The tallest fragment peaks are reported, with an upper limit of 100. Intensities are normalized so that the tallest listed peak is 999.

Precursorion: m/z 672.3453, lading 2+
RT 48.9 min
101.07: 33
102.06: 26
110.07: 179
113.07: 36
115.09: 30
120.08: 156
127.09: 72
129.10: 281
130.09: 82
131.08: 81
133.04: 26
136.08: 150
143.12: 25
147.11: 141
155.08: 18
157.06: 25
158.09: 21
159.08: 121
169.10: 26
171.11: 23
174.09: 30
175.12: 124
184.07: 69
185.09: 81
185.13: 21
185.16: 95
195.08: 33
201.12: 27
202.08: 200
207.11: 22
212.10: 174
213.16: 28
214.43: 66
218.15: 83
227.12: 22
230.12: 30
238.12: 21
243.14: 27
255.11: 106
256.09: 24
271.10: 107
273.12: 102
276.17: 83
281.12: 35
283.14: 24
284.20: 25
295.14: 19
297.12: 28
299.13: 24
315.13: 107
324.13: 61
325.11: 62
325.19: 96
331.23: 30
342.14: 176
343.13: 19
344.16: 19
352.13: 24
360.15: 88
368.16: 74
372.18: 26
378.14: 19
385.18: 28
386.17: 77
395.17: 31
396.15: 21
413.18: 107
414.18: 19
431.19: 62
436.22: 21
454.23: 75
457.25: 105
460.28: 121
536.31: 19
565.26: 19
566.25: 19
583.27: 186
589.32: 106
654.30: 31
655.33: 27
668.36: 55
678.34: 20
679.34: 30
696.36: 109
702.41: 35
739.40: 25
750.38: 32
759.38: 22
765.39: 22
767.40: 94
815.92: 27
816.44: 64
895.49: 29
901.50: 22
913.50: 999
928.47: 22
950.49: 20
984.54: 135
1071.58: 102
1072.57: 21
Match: ASNSAPNLEELAK
Confidence: secure, 99%
Modifications: none
Formula: C56H94N16O22
Monoisotopic mass: 1342.6729 Da
Bond coverage: 11 of 12
Source protein: DH domain-containing protein (DPMN_124233, A0A9D4JS03)
Measured neutral mass: 1342.676 Da
Residues the ladder does not order: A1-S2
Annotation: 147.11 -> y1; 218.15 -> y2; 331.23 -> y3; 460.28 -> y4; 589.32 -> y5; 702.41 -> y6; 816.44 -> y7; 913.50 -> y8; 457.25 -> y8^2+; 984.54 -> y9; 1071.58 -> y10; 159.08 -> b2; 273.12 -> b3; 360.15 -> b4; 431.19 -> b5; 129.10 -> y1-18; 130.09 -> y1-17; 201.12 -> y2-17; 895.49 -> y8-18; 255.11 -> b3-18; 256.09 -> b3-17; 342.14 -> b4-18; 413.18 -> b5-18; 131.08 -> a2; 169.10 -> int AP; 174.09 -> int SN-28; 184.07 -> int SN-18; 185.13 -> int LA; 202.08 -> int SN; 212.10 -> int PN; 243.14 -> int LE; 325.19 -> int PNL; 372.18 -> int LEE; 454.23 -> int PNLE; 583.27 -> int PNLEE; 696.36 -> int PNLEEL; 102.06 -> imm. E

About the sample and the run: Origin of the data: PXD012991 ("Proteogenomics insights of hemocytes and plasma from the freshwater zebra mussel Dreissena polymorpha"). Biological source: Dreissena polymorpha. Proteins were proteolysed with trypsin. Spectrometer: Q Exactive.